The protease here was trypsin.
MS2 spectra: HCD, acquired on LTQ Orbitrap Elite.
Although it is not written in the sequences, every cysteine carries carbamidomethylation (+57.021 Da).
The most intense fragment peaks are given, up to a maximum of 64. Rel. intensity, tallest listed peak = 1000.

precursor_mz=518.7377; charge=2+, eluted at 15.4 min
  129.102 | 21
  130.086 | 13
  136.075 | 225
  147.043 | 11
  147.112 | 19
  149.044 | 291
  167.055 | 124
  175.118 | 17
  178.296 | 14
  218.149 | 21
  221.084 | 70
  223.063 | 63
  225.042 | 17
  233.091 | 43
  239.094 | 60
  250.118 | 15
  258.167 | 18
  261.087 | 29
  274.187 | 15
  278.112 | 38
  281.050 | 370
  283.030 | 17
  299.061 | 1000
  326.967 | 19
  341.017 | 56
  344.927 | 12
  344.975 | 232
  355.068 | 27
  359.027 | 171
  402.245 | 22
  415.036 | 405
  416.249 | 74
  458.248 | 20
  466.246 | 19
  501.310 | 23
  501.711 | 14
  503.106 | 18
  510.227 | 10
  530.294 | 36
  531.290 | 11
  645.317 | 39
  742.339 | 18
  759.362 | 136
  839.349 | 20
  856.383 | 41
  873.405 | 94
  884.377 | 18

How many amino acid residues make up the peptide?
Residues: 9.

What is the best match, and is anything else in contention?
YNNDNPTAK
Certainty: 99%

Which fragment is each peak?
129.102 = y1-18; 130.086 = y1-17; 136.075 = Imm-Y; 147.112 = y1; 218.149 = y2; 250.118 = a2; 261.087 = b2-17; 278.112 = b2; 416.249 = y4; 510.227 = prec-17^2; 530.294 = y5; 645.317 = y6; 742.339 = y7-17; 759.362 = y7; 856.383 = y8-17; 873.405 = y8